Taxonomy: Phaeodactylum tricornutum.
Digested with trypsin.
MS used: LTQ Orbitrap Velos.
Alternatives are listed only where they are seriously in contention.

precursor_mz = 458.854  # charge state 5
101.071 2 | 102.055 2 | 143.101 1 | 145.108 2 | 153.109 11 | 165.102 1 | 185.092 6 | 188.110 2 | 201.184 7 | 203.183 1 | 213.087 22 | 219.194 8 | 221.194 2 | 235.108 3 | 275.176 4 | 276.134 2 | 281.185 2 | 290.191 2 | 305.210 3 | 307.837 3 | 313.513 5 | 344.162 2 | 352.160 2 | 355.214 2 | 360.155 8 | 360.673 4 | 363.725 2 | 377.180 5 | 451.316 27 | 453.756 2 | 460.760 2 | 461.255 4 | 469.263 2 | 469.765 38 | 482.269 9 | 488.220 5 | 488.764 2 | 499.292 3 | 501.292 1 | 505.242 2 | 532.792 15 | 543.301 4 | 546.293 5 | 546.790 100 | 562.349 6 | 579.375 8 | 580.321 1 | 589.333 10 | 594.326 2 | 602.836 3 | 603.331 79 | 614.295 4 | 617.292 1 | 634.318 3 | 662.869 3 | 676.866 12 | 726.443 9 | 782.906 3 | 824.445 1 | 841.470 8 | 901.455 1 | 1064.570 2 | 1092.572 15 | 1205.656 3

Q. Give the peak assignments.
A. 451.316: y1 +K[iTRAQ8plex]; 579.375: y2 +Q; 290.191: y2(2+); 726.443: y3 +F; 363.725: y3(2+); 841.470: y4 +D; 469.765: y5(2+) +P; 543.301: y6(2+) +F; 453.756: b6(2+); 482.269: b7(2+) +G; 1092.572: b8 +E; 546.790: b8(2+); 1205.656: b9 +L; 603.331: b9(2+); 676.866: b10(2+) +F; 782.906: b12(2+) +PD; 562.349: y2-NH3; 355.214: y3-NH3(2+); 824.445: y4-NH3; 460.760: y5-H2O(2+); 461.255: y5-NH3(2+); 594.326: b9-H2O(2+); 1064.570: a8; 185.092: int. PS; 213.087: int. PD; 276.134: int. FQ; 360.155: int. FPD; 101.071: Imm-Q; 102.055: Imm-E; 305.210: intact tag

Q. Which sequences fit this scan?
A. [iTRAQ8plex]-FRPSGGGELFPDFQK[iTRAQ8plex]
Confidence in the match: 0.99